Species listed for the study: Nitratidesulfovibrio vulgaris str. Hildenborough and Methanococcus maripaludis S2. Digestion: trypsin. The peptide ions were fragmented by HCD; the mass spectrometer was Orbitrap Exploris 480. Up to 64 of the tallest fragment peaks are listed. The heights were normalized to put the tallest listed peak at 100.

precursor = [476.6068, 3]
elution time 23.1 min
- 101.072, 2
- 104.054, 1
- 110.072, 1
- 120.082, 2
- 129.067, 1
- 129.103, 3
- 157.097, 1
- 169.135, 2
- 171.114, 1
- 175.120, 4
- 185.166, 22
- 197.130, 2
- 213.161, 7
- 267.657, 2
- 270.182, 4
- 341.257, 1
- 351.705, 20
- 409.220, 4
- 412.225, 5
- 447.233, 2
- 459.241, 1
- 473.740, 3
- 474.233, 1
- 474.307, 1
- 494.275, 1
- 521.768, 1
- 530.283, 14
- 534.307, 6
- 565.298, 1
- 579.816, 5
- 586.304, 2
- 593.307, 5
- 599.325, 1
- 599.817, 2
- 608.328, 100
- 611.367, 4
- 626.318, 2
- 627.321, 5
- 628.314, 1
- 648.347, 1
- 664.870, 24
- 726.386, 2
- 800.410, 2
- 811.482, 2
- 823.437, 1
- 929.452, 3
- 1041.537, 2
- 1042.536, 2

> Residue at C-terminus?
Arginine, i.e. R.

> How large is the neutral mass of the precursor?
1426.799 Da, where the mass equals 3 times (m/z − 1.00728).

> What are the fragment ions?
175.12	y1 +R
447.23	y4 +GSQ
351.71	y6++ +VR
409.22	y7++ +D
473.74	y8++ +E
530.28	y9++ +L
579.82	y10++ +V
608.33	y11++ +G
664.87	y12++ +L
213.16	b2 +VL
270.18	b3 +G
586.30	y5-NH3
800.41	y7-NH3
929.45	y8-NH3
1042.54	y9-NH3
521.77	y9-NH3++
599.33	y11-H2O++
599.82	y11-NH3++
185.17	a2
129.10	internal-GV-CO
157.10	internal-GV
171.11	internal-LG
101.07	imm Q

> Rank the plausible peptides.
VLGVLEDVRGSQR
Probability: 99%

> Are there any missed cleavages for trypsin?
1 left uncut: after R9.

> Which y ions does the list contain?
y1, y4, y6, y7, y8, y9, y10, y11 and y12.